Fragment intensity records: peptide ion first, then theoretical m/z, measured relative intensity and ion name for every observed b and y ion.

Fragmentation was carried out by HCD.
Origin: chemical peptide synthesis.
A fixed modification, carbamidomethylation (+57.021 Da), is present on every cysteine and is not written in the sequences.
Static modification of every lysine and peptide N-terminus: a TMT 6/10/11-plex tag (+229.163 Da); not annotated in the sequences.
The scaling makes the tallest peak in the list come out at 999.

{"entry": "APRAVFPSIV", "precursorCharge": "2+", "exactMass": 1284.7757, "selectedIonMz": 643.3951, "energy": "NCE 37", "mz_array": [118.086, 231.170, 301.207, 318.202, 362.737, 415.255, 436.271, 484.798, 528.314, 554.361, 584.856, 625.398, 724.467, 871.535, 968.588, 985.583, 1055.620, 1168.704], "intensity_array": [60, 230, 270, 20, 120, 210, 320, 320, 999, 20, 340, 30, 70, 180, 10, 160, 220, 20], "ion": ["y1", "y2", "b1", "y3", "b5^2", "y4", "b6^2", "b7^2", "b8^2", "b3", "b9^2", "b4", "b5", "b6", "b7", "y9", "b8", "b9"]}

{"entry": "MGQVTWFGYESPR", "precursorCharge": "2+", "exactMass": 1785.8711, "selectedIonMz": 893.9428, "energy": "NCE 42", "mz_array": [175.119, 272.172, 359.204, 361.211, 418.232, 488.246, 546.291, 645.359, 651.310, 708.331, 746.407, 855.400, 932.486, 1041.479, 1079.555, 1136.576, 1142.526, 1241.595, 1369.654, 1426.675], "intensity_array": [509, 460, 609, 420, 420, 80, 999, 490, 50, 160, 579, 150, 180, 130, 80, 120, 140, 40, 40, 80], "ion": ["y1", "y2", "y3", "b1", "b2", "y4", "b3", "b4", "y5", "y6", "b5", "y7", "b6", "y8", "b7", "b8", "y9", "y10", "y11", "y12"]}

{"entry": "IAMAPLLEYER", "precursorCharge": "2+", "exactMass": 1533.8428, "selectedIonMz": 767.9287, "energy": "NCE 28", "mz_array": [175.119, 304.162, 343.254, 414.291, 467.225, 545.332, 596.267, 616.369, 709.352, 713.422, 826.506, 919.488, 939.590, 990.525, 1068.632, 1121.566, 1192.603, 1231.696, 1360.738], "intensity_array": [559, 30, 999, 519, 460, 430, 60, 769, 50, 30, 240, 450, 160, 250, 360, 280, 769, 40, 210], "ion": ["y1", "y2", "b1", "b2", "y3", "b3", "y4", "b4", "y5", "b5", "b6", "y7", "b7", "y8", "b8", "y9", "y10", "b9", "b10"]}

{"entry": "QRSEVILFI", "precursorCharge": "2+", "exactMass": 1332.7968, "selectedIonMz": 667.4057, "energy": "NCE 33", "mz_array": [279.170, 358.229, 365.706, 392.254, 415.240, 471.782, 514.330, 528.324, 601.362, 601.858, 730.405, 829.473, 942.557, 1055.641, 1202.709], "intensity_array": [270, 10, 90, 20, 120, 460, 150, 999, 20, 609, 30, 80, 200, 240, 20], "ion": ["y2", "b1", "b4^2", "y3", "b5^2", "b6^2", "b2", "b7^2", "b3", "b8^2", "b4", "b5", "b6", "b7", "b8"]}